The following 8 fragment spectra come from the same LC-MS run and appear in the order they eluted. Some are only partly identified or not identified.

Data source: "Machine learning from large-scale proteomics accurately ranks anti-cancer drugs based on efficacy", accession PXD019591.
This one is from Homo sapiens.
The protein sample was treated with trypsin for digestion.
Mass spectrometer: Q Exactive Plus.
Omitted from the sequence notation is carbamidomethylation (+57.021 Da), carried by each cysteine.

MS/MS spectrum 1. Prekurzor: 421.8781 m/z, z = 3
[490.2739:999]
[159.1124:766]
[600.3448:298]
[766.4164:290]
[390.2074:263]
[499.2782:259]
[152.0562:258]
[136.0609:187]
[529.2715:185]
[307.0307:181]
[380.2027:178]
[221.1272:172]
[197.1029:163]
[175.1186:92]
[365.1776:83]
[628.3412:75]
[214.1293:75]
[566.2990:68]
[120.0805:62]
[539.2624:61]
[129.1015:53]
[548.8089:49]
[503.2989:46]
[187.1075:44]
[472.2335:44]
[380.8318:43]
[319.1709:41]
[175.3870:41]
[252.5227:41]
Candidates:
* SVGRPS(ph)PLASGR [0.99]
Mods: phosphorylation on S6
Error: -0.6 ppm
Matched intensity: 59%
Organism: Homo sapiens
Residues the ladder does not order: S1-V2, G3-S6, P7-L8, S10-G11
Marked peaks: 175.1186: y1, 319.1709: y3, 390.2074: y4, 600.3448: y6, 539.2624: y10²⁺, 187.1075: b2, 214.1293: y2-H2O, 766.4164: y8-H3PO4, 490.2739: y10-H3PO4²⁺, 566.2990: b6-H3PO4, 159.1124: a2

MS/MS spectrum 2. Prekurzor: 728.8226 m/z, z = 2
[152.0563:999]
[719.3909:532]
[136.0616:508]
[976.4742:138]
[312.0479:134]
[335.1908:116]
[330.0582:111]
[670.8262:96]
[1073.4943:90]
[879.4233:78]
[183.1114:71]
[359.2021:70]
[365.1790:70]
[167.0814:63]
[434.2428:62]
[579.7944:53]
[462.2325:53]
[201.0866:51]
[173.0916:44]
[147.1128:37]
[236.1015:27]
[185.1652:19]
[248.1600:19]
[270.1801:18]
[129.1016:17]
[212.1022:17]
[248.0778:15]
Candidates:
* EALS(ph)PCPSTVSTK [0.99]
Mods: phosphorylation on S4
Error: -0.7 ppm
Matched intensity: 31%
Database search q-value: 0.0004
Organism: Homo sapiens
Residues the ladder does not order: E1-A2, L3-S4, P7-V10
Marked peaks: 147.1128: y1, 248.1600: y2, 335.1908: y3, 719.3909: y7, 879.4233: y8, 976.4742: y9, 201.0866: b2, 129.1016: y1-H2O, 579.7944: y11-H3PO4²⁺, 173.0916: a2

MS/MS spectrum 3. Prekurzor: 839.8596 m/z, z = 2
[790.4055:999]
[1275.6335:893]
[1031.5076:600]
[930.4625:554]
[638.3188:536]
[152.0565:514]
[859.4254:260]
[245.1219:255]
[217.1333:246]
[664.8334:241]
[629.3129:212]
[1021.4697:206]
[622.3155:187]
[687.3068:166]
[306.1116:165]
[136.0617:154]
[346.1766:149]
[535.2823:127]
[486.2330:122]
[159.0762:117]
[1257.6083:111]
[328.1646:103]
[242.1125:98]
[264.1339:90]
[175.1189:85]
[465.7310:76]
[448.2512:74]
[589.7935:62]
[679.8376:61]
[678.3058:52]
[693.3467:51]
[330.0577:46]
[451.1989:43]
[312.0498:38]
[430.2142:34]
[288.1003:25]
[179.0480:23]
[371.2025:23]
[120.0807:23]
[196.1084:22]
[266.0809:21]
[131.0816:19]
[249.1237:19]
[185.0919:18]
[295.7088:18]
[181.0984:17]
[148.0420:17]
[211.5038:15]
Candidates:
* SAM(ox)PFTAS(ph)PASSTTAR [0.99]
Mods: oxidation on M3 and phosphorylation on S8
Error: -1.4 ppm
Matched intensity: 70%
Organism: Homo sapiens
Residues the ladder does not order: S1-A2, P4-S8, T13-A15
Marked peaks: 175.1189: y1, 448.2512: y4, 535.2823: y5, 622.3155: y6, 693.3467: y7, 790.4055: y8, 687.3068: y13²⁺, 159.0762: b2, 306.1116: b3, 859.4254: y9-H3PO4, 430.2142: y9-H3PO4²⁺, 930.4625: y10-H3PO4, 465.7310: y10-H3PO4²⁺, 1031.5076: y11-H3PO4, 589.7935: y12-H3PO4²⁺, 1275.6335: y13-H3PO4, 638.3188: y13-H3PO4²⁺, 678.3058: y13-H2O²⁺, 242.1125: b3-CH4SO, 288.1003: b3-H2O, 486.2330: b5-CH4SO, 131.0816: a2, 249.1237: internal FT, 328.1646: internal PFT-H2O, 346.1766: internal PFT, 120.0807: Imm-F

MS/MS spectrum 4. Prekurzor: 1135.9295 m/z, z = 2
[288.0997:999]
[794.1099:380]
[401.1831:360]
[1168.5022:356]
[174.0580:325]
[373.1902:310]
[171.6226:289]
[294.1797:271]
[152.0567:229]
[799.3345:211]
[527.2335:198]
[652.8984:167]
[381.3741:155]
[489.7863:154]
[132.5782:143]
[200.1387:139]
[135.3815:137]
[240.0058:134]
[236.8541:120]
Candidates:
* (ac)-MNISGSSCGS(ph)PNSADTSSDFK [0.50]
* (ac)-MNISGSS(ph)CGSPNSADTSSDFK [0.15]
* (ac)-MNIS(ph)GSSCGSPNSADTSSDFK [0.15]
* (ac)-MNISGS(ph)SCGSPNSADTSSDFK [0.10]
Organism: Homo sapiens
Marked peaks for the first candidate: 294.1797: y2, 799.3345: y7, 1168.5022: y11, 174.0580: b1, 288.0997: b2, 401.1831: b3, 373.1902: a3

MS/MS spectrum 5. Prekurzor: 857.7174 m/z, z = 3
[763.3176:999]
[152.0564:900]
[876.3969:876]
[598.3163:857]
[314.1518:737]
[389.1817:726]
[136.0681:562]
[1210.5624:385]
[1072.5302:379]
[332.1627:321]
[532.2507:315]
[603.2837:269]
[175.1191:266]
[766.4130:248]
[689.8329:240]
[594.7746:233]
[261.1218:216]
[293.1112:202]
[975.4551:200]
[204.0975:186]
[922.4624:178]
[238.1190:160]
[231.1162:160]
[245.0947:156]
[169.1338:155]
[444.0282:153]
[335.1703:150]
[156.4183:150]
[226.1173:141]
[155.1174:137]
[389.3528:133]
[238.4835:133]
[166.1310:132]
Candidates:
* VMTIPYQPM(ox)PASS(ph)PVICAGGQDR [0.65]
* VMTIPYQPM(ox)PAS(ph)SPVICAGGQDR [0.15]
* VMTIPY(ph)QPM(ox)PASSPVICAGGQDR [0.10]
Organism: Homo sapiens
Marked peaks for the first candidate: 175.1191: y1, 238.1190: y4²⁺, 532.2507: y5, 603.2837: y6, 763.3176: y7, 876.3969: y8, 975.4551: y9, 1072.5302: y10, 231.1162: b2, 332.1627: b3, 314.1518: b3-H2O, 226.1173: internal QP, 245.0947: internal PM(ox), 261.1218: internal PY, 389.1817: internal PYQ

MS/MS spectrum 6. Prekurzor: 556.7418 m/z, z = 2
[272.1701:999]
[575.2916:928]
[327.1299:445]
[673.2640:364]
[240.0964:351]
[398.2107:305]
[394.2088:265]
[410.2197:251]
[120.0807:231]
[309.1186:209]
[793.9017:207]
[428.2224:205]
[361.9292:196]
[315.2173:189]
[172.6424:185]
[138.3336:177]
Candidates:
* (pyro)-QQSLFSS(ph)PR [0.90]
* (pyro)-QQSLFS(ph)SPR [0.10]
Mods: cyclisation to pyroglutamate on the N-terminus and phosphorylation on S7
Error: -0.8 ppm
Matched intensity: 68%
Organism: Homo sapiens
Residues the ladder does not order: Q1-Q2, F5-S7, P8-R9
Marked peaks for the first candidate: 272.1701: y2, 673.2640: y5, 240.0964: b2, 327.1299: b3, 428.2224: y4-H3PO4, 575.2916: y5-H3PO4, 309.1186: b3-H2O, 120.0807: Imm-F

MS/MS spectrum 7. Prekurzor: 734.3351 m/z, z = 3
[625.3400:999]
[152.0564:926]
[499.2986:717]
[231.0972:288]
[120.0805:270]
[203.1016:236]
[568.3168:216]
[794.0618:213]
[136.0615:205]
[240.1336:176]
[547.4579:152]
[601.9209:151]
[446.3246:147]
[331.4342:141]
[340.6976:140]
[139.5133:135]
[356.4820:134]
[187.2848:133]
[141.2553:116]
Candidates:
* TEFSPAAFEQEQLGS(ph)PQVR [0.60]
Marked peaks: 499.2986: y4, 231.0972: b2, 568.3168: y5-H3PO4, 625.3400: y6-H3PO4, 203.1016: a2, 240.1336: internal PAA, 120.0805: Imm-F

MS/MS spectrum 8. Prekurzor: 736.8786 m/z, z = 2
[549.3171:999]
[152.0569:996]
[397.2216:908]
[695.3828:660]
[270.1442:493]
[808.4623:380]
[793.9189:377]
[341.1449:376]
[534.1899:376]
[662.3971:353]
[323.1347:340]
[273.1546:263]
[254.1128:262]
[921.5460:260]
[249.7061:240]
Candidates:
* S(ph)PSSLLIANLHLQ [0.70]
* SPS(ph)SLLIANLHLQ [0.25]
Organism: Homo sapiens
Marked peaks for the first candidate: 397.2216: y3, 695.3828: y6, 808.4623: y7, 921.5460: y8, 254.1128: b3-H3PO4, 341.1449: b4-H3PO4, 534.1899: b5-H2O